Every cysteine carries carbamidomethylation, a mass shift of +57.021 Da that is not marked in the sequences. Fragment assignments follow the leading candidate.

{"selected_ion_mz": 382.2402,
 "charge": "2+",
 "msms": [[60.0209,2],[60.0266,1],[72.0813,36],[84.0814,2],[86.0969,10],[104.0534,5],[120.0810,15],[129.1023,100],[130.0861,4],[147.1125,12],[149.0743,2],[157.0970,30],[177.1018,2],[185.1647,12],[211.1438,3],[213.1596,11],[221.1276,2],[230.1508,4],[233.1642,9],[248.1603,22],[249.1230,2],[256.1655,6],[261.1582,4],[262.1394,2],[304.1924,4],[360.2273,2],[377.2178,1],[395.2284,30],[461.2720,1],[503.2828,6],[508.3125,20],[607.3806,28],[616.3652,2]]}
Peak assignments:
147.1125,y1
248.1603,y2
395.2284,y3
508.3125,y4
607.3806,y5
304.1924,y5 2+
157.0970,b2
256.1655,b3
130.0861,y1-NH3
230.1508,y2-H2O
377.2178,y3-H2O
129.1023,a2
185.1647,internal VI-CO
213.1596,internal VI
221.1276,internal FT-CO
233.1642,internal IF-CO
249.1230,internal FT
261.1582,internal IF
360.2273,internal VIF
461.2720,internal VIFT
72.0813,imm V
84.0814,imm K-NH3
86.0969,imm L/I
120.0810,imm F
Assignment: GVVIFTK
Conf.: 0.99
Molecular formula: C37H62N8O9 | Bonds covered: 5 of 6 | Observed mass: 762.466 Da | Order not fixed by the main ion series: G1-V2

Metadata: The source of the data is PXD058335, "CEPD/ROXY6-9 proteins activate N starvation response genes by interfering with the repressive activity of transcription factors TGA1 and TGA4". The analysed material came from Arabidopsis thaliana. The sample: strain: Col-0; material: root; treatment: biotin 150 µM, 1 h; extract: streptavidin pull-down of biotinylated proteins. Protease used: trypsin. The spectra were recorded on Q Exactive HF. Fragments with a clear isotope pattern were recalculated as singly charged ions.